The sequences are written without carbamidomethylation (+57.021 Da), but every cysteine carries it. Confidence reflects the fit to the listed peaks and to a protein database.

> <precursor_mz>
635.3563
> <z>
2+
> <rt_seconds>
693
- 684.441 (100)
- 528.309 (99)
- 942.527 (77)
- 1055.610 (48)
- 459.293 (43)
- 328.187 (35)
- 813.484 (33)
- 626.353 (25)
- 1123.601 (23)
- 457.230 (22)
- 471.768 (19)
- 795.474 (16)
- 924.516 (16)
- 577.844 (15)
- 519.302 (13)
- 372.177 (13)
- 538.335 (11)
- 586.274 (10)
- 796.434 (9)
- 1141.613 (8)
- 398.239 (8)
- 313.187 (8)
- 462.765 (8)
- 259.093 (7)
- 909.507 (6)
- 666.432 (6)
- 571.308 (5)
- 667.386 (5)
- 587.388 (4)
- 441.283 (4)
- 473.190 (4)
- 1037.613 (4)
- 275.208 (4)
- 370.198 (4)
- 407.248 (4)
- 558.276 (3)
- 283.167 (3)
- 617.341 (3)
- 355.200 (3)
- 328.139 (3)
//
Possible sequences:
1. DVIEEPKPSKK (high, 99%)
Modified residues: none
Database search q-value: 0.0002
Protein match: Large ribosomal subunit protein bL19 (rplS, Q1D6I1)
Protein positions: 112-122
Taxon: Myxococcus xanthus
Measured neutral mass: 1268.698 Da
Termini: one end was not made by the enzyme
Fragment matches: int. EE (259.093), y(2) (275.208), int. KPS (313.187), b(3) (328.187), int. EPK (355.200), int. IEE (372.177), y(7)-H2O(2+) (398.239), y(7)(2+) (407.248), y(4)-H2O (441.283), b(4) (457.230), y(4) (459.293), y(8)-H2O(2+) (462.765), y(8)(2+) (471.768), y(9)-H2O(2+) (519.302), y(9)(2+) (528.309), int. PKPSK (538.335), a(5) (558.276), y(10)(2+) (577.844), b(5) (586.274), y(5) (587.388), precursor-H2O(2+) (626.353), y(6)-H2O (666.432), y(6) (684.441), y(7)-H2O (795.474), y(7) (813.484), y(8)-H2O (924.516), y(8) (942.527), y(9) (1055.610), b(10) (1123.601)

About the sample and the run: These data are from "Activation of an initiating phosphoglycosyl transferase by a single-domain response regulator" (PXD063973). The sample comes from Myxococcus xanthus DK 1622. Recorded for this sample: strain: DK1622 background; material: cells. Protease for the digest: trypsin. MS2 spectra: HCD, acquired on Orbitrap Exploris 480.